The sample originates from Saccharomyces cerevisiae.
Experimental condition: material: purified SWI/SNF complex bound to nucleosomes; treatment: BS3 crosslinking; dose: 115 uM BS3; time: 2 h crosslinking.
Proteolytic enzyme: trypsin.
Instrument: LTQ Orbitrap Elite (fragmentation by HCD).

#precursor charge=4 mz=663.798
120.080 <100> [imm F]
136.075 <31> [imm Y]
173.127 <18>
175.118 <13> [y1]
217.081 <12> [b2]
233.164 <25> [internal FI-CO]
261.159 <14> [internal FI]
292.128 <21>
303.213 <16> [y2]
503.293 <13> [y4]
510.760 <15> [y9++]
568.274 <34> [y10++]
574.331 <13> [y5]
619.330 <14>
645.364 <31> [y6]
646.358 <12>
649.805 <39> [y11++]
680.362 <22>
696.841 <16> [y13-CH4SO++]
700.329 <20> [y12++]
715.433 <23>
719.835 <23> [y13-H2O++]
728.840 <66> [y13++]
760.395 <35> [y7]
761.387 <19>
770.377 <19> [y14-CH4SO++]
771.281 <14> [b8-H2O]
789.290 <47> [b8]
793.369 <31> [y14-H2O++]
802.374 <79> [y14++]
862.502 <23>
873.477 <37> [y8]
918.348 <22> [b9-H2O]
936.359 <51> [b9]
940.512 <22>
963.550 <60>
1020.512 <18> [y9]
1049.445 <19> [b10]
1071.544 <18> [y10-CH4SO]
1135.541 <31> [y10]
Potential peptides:
#1 TDEGGEAEFIFGTYN[+0.9840]M[+15.9949]IDAAAEKR, 99%
Modifications: deamidation on N15 and oxidation on M16 | Chemical formula: C114H170N28O43S | Calculated monoisotopic mass: 2651.1697 Da | Backbone bonds with an ion: 16 of 23 | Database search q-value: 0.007 | Taxon: Saccharomyces cerevisiae | Observed mass: 2651.163 Da | Order not fixed by the main ion series: T1-D2, E3-E8, A21-E22